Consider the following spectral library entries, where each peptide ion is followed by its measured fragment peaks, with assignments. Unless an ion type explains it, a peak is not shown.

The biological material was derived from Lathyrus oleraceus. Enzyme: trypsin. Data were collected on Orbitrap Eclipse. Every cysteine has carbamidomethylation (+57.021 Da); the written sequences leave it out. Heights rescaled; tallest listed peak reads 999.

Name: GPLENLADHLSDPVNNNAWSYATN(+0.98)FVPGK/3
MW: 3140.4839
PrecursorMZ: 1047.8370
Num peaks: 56
127.086 64 a2
129.101 42 y1-H2O
130.086 27 y1-NH3
136.075 19 immonium Y
147.112 59 y1
155.081 60 b2
159.091 52 immonium W
169.133 41 internal PV-CO
173.092 23 internal AT
186.123 31 y2-H2O
197.128 21 internal PV
204.134 137 y2
229.093 45 internal NN
235.108 22 internal YA
268.165 31 b3
283.177 47 y3-H2O
300.130 25 internal NNA
301.187 999 y3
311.171 34 internal PVN
312.156 33 internal DPV
340.187 29 internal PLE
343.136 32 internal NNN
397.209 38 b4
400.256 127 y4
414.174 39 internal NNNA
425.216 27 internal PVNN
437.213 21 internal LADH
453.209 22 internal DHLS
494.228 30 b5-NH3
539.258 32 internal PVNNN
547.324 82 y5
607.305 35 b6-NH3
610.294 51 internal PVNNNA
631.804 23 b12^2
662.351 61 y6
678.342 22 b7-NH3
763.401 80 y7
793.376 21 b8-NH3
810.396 30 b8
834.437 70 y8
892.415 31 b17-NH3^2
900.924 20 b17^2
927.939 43 b18-NH3^2
936.450 45 b18^2
947.459 49 b9
997.503 81 y9
1060.541 65 b10
1064.500 19 b20-NH3^2
1084.534 171 y10
1147.573 41 b11
1244.598 30 b12-H2O
1262.601 197 b12
1270.611 113 y11
1341.647 39 y12
1458.720 68 b14
1572.771 27 b15
Confidence in the match: firm, 99%